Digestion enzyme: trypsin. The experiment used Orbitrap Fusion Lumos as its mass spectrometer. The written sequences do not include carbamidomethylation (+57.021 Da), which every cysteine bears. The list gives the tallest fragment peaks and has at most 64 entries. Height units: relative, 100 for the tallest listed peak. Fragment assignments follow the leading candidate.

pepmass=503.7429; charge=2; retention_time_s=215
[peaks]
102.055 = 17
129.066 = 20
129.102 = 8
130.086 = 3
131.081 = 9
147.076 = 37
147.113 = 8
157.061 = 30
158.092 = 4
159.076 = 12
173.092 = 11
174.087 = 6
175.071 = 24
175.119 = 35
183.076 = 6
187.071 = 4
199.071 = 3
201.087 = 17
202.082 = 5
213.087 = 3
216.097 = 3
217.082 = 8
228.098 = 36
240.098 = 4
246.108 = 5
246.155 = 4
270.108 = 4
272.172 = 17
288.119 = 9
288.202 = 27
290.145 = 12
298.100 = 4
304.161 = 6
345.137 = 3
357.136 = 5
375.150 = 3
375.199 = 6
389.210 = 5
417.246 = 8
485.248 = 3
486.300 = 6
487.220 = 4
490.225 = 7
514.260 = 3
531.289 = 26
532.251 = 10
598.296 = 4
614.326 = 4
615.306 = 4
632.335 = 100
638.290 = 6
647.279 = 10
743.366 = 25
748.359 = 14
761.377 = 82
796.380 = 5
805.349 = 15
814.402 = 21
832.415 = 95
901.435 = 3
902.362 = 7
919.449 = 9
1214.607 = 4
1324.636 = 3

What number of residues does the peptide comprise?
Peptide length = 9 residues.

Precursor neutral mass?
1005.471 Da, the result of (m/z minus 1.00728) times 2.

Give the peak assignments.
175.119 [y1+ +R], 288.202 [y2+ +L], 417.246 [y3+ +E], 531.289 [y4+ +N], 632.335 [y5+ +T], 761.377 [y6+ +E], 832.415 [y7+ +A], 919.449 [y8+ +S], 175.071 [b2+ +SS], 246.108 [b3+ +A], 375.150 [b4+ +E], 158.092 [y1-NH3+], 514.260 [y4-NH3+], 614.326 [y5-H2O+], 615.306 [y5-NH3+], 743.366 [y6-H2O+], 814.402 [y7-H2O+], 901.435 [y8-H2O+], 157.061 [b2-H2O+], 228.098 [b3-H2O+], 357.136 [b4-H2O+], 147.076 [a2+], 131.081 [int(SA-CO)], 159.076 [int(SA)], 173.092 [int(AE-CO)], 183.076 [int(AE-H2O)], 201.087 [int(AE)], 216.097 [int(TN)], 270.108 [int(SAE-H2O)], 288.119 [int(SAE)], 345.137 [int(ETN)], 102.055 [immonium E]

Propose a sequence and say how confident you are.
SSAETNELR
Confidence in the match: 0.99

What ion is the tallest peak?
The peak at m/z 632.335 is assigned to y5+, which represents the last 5 residues (TNELR), charge 1+.

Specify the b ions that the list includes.
b2, b3 and b4.

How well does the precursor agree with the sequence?
The computed m/z is 503.7436; the error is therefore -1.4 ppm.

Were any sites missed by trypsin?
Missed sites: 0.